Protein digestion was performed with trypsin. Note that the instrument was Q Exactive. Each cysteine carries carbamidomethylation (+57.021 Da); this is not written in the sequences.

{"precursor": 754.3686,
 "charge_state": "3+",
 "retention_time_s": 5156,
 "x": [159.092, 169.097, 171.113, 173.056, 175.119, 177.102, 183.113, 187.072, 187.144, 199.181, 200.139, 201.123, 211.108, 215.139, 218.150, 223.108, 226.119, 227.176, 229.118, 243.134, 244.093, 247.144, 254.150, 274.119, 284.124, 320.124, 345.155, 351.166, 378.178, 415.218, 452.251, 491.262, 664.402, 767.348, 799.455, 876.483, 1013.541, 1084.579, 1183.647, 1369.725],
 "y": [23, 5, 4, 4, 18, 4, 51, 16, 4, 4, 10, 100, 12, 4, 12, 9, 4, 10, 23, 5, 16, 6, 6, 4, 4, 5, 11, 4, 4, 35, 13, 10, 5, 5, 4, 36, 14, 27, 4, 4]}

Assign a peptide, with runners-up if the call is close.
EVADGFDGTWVAHPDLVSFAK (99%)

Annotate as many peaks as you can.
159.09 (Imm-W), 171.11 (int VA), 173.06 (int DG), 183.11 (y3^2+), 187.07 (int AD), 200.14 (y2-18), 201.12 (a2), 211.11 (b2-18), 218.15 (y2), 229.12 (b2), 244.09 (int ADG), 320.12 (int DGF), 345.16 (int GTW), 415.22 (int DLVS), 452.25 (y4), 664.40 (y6), 876.48 (y8), 1013.54 (y9), 1084.58 (y10), 1183.65 (y11), 1369.73 (y12)

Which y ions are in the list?
y2, y3, y4, y6, y8, y9, y10, y11 and y12.